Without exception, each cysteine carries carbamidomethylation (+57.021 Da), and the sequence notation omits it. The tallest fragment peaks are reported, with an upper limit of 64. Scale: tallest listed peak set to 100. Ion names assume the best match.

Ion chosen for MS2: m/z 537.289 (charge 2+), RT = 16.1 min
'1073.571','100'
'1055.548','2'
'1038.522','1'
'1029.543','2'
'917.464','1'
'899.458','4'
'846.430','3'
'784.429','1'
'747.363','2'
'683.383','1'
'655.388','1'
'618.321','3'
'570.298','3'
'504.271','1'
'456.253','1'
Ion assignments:
456.253: b4
504.271: y4
570.298: b5
618.321: y5
655.388: a6
683.383: b6
747.363: y6
784.429: b7
846.430: y7
899.458: b8
1073.571: precursor
Match: ARVENLTDR (99%)
Modified residues: none | Formula: C43H76N16O16 | Organism: Caulobacter vibrioides | Measured neutral mass: 1072.563 Da | Residues whose order the peaks leave open: A1-R2

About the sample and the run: Sampled organism(s): Caulobacter vibrioides NA1000. Sample details: strain: NA1000; material: whole cells. enzyme=trypsin. Instrument: timsTOF Pro.